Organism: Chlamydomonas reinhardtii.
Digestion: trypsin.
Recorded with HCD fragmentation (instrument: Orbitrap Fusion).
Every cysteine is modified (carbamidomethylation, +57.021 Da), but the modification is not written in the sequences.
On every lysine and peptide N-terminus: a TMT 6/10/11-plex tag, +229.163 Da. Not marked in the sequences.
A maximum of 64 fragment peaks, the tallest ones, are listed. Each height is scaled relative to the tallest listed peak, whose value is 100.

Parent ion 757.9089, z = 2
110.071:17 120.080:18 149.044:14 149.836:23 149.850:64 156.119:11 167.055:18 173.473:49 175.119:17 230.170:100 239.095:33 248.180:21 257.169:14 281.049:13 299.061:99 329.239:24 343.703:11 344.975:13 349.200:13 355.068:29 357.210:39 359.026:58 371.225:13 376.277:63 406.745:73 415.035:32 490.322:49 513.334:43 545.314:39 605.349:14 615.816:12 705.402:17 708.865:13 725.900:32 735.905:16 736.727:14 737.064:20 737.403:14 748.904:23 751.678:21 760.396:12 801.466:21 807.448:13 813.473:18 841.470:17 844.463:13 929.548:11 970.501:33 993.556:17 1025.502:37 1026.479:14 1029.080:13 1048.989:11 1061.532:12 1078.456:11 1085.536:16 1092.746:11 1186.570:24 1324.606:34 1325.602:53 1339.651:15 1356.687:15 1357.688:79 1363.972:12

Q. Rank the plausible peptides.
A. VTDYTTDGGK (confidence 0.99)

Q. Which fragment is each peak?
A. 376.277 = y1; 490.322 = y3; 605.349 = y4; 807.448 = y6; 970.501 = y7; 1085.536 = y8; 1186.570 = y9; 329.239 = b1; 545.314 = b3; 1025.502 = b7; 748.904 = precursor-H2O++; 230.170 = cleaved tag

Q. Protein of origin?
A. Sugar phosphate transporter domain-containing protein (CHLRE_12g490050v5, A8ILL9), residues 236 to 245.

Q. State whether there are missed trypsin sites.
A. None.